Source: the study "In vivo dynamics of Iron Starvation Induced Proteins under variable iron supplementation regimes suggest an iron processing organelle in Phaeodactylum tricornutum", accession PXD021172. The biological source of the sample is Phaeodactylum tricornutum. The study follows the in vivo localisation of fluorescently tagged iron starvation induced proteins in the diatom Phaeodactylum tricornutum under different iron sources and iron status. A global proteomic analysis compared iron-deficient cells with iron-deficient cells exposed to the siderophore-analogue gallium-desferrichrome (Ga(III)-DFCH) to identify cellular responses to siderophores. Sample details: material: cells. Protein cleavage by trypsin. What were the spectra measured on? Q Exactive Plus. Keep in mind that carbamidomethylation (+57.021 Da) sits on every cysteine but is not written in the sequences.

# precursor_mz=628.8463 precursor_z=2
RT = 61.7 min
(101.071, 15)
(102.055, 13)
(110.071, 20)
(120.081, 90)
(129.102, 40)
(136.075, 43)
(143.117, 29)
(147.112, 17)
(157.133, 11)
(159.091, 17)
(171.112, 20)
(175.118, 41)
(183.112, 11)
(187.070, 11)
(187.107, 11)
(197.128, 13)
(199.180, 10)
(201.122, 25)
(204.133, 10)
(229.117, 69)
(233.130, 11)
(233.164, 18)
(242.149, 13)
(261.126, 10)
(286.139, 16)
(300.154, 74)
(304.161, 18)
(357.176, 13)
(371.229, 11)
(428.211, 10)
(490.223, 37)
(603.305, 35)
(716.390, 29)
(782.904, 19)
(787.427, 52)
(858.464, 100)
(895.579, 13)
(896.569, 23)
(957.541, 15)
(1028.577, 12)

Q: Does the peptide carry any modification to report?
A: None to report.

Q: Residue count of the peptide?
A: 12 residues in total.

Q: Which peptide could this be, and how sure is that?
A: LDAVAAILGEER
Posterior probability: 0.99

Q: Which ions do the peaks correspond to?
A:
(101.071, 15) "unassigned"
(102.055, 13) "imm E"
(110.071, 20) "unassigned"
(120.081, 90) "unassigned"
(129.102, 40) "unassigned"
(136.075, 43) "unassigned"
(143.117, 29) "internal AV-CO"
(147.112, 17) "unassigned"
(157.133, 11) "unassigned"
(159.091, 17) "unassigned"
(171.112, 20) "internal AV"
(175.118, 41) "y_1"
(183.112, 11) "unassigned"
(187.070, 11) "internal DA"
(187.107, 11) "unassigned"
(197.128, 13) "unassigned"
(199.180, 10) "unassigned"
(201.122, 25) "a_2"
(204.133, 10) "unassigned"
(229.117, 69) "b_2"
(233.130, 11) "unassigned"
(233.164, 18) "unassigned"
(242.149, 13) "internal AVA"
(261.126, 10) "unassigned"
(286.139, 16) "internal DAV"
(300.154, 74) "b_3"
(304.161, 18) "y_2"
(357.176, 13) "internal DAVA"
(371.229, 11) "unassigned"
(428.211, 10) "unassigned"
(490.223, 37) "y_4"
(603.305, 35) "y_5"
(716.390, 29) "y_6"
(782.904, 19) "unassigned"
(787.427, 52) "y_7"
(858.464, 100) "y_8"
(895.579, 13) "unassigned"
(896.569, 23) "unassigned"
(957.541, 15) "y_9"
(1028.577, 12) "y_10"